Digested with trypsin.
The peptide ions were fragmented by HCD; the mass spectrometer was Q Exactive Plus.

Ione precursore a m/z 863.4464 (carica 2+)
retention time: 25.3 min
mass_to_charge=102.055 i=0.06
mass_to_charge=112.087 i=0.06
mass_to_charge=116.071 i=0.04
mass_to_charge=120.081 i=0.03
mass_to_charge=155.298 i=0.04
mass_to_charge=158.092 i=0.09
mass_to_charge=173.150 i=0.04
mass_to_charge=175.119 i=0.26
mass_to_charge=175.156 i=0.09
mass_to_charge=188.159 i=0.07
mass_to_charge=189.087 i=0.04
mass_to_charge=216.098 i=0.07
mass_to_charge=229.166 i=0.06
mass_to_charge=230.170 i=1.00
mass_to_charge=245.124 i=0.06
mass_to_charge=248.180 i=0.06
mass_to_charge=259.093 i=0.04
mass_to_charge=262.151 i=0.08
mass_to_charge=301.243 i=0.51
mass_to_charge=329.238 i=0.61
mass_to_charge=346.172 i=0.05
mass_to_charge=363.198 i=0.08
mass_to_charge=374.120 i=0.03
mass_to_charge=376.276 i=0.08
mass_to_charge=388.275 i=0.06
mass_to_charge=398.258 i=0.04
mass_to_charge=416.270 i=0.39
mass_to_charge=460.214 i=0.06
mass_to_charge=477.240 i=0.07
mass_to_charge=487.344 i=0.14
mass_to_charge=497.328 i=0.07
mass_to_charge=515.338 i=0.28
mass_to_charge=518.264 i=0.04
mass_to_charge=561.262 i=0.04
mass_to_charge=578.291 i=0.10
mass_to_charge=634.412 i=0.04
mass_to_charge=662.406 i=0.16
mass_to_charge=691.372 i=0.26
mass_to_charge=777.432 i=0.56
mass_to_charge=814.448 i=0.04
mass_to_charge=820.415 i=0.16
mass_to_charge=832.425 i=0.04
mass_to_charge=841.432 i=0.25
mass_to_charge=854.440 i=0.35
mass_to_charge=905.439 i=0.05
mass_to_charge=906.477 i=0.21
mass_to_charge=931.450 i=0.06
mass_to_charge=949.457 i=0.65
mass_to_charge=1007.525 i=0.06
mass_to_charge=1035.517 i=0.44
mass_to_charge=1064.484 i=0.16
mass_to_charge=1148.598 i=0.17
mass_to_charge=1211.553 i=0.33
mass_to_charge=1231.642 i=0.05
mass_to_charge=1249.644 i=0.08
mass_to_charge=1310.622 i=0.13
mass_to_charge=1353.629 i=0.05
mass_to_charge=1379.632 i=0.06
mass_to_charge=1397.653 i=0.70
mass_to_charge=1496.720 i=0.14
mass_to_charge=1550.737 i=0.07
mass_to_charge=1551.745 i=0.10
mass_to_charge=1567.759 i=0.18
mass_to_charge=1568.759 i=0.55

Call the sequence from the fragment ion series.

In neutral form, the 2+ precursor at m/z 863.4464 has a mass of 1724.878 Da.

y series (read from the C-terminus; start 19.018, water plus a proton):
y1 175.119: +156.101 = R
y2 262.151: +87.032 = S
y3 363.198: +101.047 = T
y4 477.240: +114.042 = N
y5 578.291: +101.051 = T
y6 691.372: +113.081 = L/I
y7 820.415: +129.043 = E
y8 949.457: +129.042 = E
y9 1064.484: +115.027 = D
y10 1211.553: +147.069 = F
y11 1310.622: +99.069 = V
y12 1397.653: +87.031 = S
Spacing between the final y ion and MH+: 328.23 = V with the terminal +229.16

Reading the b ions from the N-terminus, with a proton (1.007) as the start:
b1 329.238: +328.231 = V with the terminal +229.16
b2 416.270: +87.032 = S
b3 515.338: +99.068 = V
b4 662.406: +147.068 = F
b5 777.432: +115.026 = D
b6 906.477: +129.045 = E
b7 1035.517: +129.040 = E
b8 1148.598: +113.081 = L/I
b9 1249.644: +101.046 = T

So the match is (+229.16)-VSVFDEELTNTSR, and its mass works out to 1724.878 Da. Note that the steps do not separate L from I.

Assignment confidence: high
Annotated peaks:
m/z 102.06: immonium E
m/z 112.09: immonium R-NH3
m/z 120.08: immonium F
m/z 158.09: y1-NH3
m/z 175.12: y1
m/z 189.09: int(TS)
m/z 216.10: int(TN)
m/z 230.17: intact tag
m/z 245.12: y2-NH3
m/z 259.09: int(EE)
m/z 262.15: y2
m/z 301.24: a1
m/z 329.24: b1
m/z 346.17: y3-NH3
m/z 363.20: y3
m/z 374.12: int(DEE)
m/z 388.28: a2
m/z 398.26: b2-H2O
m/z 416.27: b2
m/z 460.21: y4-NH3
m/z 477.24: y4
m/z 487.34: a3
m/z 497.33: b3-H2O
m/z 515.34: b3
m/z 561.26: y5-NH3
m/z 578.29: y5
m/z 634.41: a4
m/z 662.41: b4
m/z 691.37: y6
m/z 777.43: b5
m/z 820.42: y7
m/z 854.44: precursor-H2O++
m/z 906.48: b6
m/z 931.45: y8-H2O
m/z 949.46: y8
m/z 1007.53: a7
m/z 1035.52: b7
m/z 1064.48: y9
m/z 1148.60: b8
m/z 1211.55: y10
m/z 1231.64: b9-H2O
m/z 1249.64: b9
m/z 1310.62: y11
m/z 1379.63: y12-H2O
m/z 1397.65: y12